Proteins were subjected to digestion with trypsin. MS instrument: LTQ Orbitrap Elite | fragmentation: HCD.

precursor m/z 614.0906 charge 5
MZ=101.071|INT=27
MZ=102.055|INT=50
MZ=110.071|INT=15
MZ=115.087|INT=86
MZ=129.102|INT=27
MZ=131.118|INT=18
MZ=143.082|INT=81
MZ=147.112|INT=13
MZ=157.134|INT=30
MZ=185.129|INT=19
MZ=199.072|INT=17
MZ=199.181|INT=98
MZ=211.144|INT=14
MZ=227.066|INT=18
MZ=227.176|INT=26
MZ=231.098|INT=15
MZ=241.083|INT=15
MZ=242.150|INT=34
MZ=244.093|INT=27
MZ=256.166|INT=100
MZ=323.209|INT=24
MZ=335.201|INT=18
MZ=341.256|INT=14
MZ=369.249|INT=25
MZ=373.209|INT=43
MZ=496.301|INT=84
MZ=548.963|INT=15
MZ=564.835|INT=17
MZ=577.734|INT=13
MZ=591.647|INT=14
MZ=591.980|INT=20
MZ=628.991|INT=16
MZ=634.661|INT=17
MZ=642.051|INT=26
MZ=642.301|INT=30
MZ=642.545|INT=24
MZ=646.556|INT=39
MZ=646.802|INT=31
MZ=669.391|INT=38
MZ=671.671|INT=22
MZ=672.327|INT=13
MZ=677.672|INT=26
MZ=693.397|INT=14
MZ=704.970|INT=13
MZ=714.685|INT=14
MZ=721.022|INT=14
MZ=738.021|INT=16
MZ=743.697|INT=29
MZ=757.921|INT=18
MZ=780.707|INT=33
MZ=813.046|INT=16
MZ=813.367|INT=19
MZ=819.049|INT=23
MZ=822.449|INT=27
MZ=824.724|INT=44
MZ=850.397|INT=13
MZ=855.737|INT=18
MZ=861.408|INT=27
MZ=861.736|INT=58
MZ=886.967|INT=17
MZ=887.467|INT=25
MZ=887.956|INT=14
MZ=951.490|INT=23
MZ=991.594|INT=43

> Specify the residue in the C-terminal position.
Lysine, K.

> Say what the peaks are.
147.112 y1 +K
373.209 y3 +PE
669.391 y6 +PAK
335.201 y6 2+
991.594 y9 +PPK
496.301 y9 2+
564.835 y10 2+ +H
693.397 y12 2+ +EK
757.921 y13 2+ +E
822.449 y14 2+ +E
886.967 y15 2+ +E
591.647 y15 3+
951.490 y16 2+ +E
634.661 y16 3+
677.672 y17 3+ +E
819.049 y20 3+ +QS(ph)E
143.082 b2 +AA
256.166 b3 +L
369.249 b4 +I
129.102 y1-H2O
242.150 y4-H2O 2+
115.087 a2
341.256 a4
157.134 int AL-CO
185.129 int AL
199.181 int LI-CO
227.176 int LI
244.093 int QD
323.209 int PPK
101.071 Imm-Q
102.055 Imm-E
110.071 Imm-H
591.980 y15 3+ 13C
887.467 y15 2+ 13C

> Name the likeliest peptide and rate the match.
1. AALIQDQS(ph)EEEEEEEKHPPKPAKPEK, probability 99%

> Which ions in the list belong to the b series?
b2, b3 and b4.

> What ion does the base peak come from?
m/z 256.166 is assigned as b3, that is, the first 3 residues (AAL), charge 1+.

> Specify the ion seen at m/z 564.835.
What appears at m/z 564.835 is y10 2+, namely the last 10 residues (HPPKPAKPEK), charge 2+.